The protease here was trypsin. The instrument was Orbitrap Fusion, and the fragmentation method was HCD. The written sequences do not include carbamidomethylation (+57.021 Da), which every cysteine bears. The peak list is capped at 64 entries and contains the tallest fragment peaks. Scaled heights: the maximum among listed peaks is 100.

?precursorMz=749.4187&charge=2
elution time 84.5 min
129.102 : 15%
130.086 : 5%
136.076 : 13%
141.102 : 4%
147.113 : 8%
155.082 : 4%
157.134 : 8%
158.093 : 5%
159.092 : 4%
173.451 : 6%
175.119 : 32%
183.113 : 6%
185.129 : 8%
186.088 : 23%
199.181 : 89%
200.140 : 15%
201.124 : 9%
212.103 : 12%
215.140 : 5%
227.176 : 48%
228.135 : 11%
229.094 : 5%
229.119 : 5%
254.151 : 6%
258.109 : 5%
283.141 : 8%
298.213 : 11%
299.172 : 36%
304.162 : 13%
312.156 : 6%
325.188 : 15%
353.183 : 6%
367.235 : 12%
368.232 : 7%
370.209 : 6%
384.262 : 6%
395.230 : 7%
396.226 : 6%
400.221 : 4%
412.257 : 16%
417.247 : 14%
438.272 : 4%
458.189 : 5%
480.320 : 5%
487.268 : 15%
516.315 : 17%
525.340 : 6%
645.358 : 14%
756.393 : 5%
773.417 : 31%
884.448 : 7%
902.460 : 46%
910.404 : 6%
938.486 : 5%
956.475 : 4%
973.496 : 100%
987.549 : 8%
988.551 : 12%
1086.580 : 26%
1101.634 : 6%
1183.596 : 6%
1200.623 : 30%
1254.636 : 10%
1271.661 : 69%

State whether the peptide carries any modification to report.
No, nothing to report.

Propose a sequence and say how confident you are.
{"IIANLAEQEVLER": "secure"}

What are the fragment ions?
157.134 (internal-IA-CO), 158.093 (y1-NH3), 175.119 (y1), 185.129 (internal-IA), 186.088 (internal-AN), 199.181 (a2), 200.140 (internal-NL-CO), 201.124 (internal-EV-CO), 227.176 (b2), 228.135 (internal-NL), 229.119 (internal-EV), 258.109 (internal-EQ), 298.213 (b3), 299.172 (internal-IAN), 304.162 (y2), 370.209 (internal-ANLA), 384.262 (a4), 395.230 (b4-NH3), 400.221 (y3-NH3), 412.257 (b4), 417.247 (y3), 458.189 (internal-AEQE), 516.315 (y4), 525.340 (b5), 645.358 (y5), 756.393 (y6-NH3), 773.417 (y6), 884.448 (y7-H2O), 902.460 (y7), 956.475 (y8-NH3), 973.496 (y8), 1086.580 (y9), 1183.596 (y10-NH3), 1200.623 (y10), 1254.636 (y11-NH3), 1271.661 (y11)

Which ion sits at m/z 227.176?
m/z 227.176 is labelled b2, which refers to the first 2 residues (II), charge 1+.

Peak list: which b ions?
b2, b3, b4 and b5.

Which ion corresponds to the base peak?
The m/z 973.496 peak is y8, meaning the last 8 residues (AEQEVLER), charge 1+.